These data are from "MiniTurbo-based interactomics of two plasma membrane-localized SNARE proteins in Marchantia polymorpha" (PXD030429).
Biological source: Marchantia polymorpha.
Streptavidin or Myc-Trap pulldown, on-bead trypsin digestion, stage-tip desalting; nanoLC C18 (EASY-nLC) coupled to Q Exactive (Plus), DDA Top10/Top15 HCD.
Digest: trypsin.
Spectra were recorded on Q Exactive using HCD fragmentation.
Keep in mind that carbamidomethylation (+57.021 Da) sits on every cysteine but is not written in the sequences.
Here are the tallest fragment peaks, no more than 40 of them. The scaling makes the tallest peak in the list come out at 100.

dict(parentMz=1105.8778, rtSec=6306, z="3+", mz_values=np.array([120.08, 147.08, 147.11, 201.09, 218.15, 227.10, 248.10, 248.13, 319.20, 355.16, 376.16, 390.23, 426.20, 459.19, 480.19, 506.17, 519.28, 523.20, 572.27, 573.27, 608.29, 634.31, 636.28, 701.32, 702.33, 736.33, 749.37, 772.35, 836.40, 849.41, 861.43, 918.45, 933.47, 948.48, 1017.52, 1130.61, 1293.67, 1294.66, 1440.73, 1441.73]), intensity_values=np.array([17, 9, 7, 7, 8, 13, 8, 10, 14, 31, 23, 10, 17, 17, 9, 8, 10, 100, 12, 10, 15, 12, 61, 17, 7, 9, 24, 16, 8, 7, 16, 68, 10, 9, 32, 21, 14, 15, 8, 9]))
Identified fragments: 120.08 (immonium F); 147.11 (y(1)); 201.09 (internal EA); 218.15 (y(2)); 227.10 (internal PE); 248.10 (b(2)); 319.20 (y(3)); 355.16 (internal PEQ); 376.16 (b(3)); 390.23 (y(4)); 426.20 (internal PEQA); 506.17 (b(4)-NH3); 519.28 (y(5)); 523.20 (b(4)); 573.27 (internal PEQAF); 608.29 (a(5)); 634.31 (y(6)); 636.28 (b(5)); 736.33 (internal PEQAFY); 749.37 (b(6)); 836.40 (b(7)); 861.43 (y(8)); 918.45 (y(9)); 933.47 (y(17)++); 1017.52 (y(10)); 1130.61 (y(11)); 1293.67 (y(12)); 1440.73 (y(13)); 1441.73 (y(13) iso1)
Top candidate: (+43.01)-GFQM(+15.99)ILSGELDSLPEQAFYLVGNIDEATAK
Assignment confidence: good
Mods: carbamylation on the N-terminus and oxidation on M4
Chemical formula: C147H227N35O50S
Matched intensity: 82%
Bonds covered: 19 of 29
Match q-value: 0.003
Protein: ATP synthase subunit beta, chloroplastic (atpB, P06284)
Residues: 455-484
Measured neutral mass: 3314.612 Da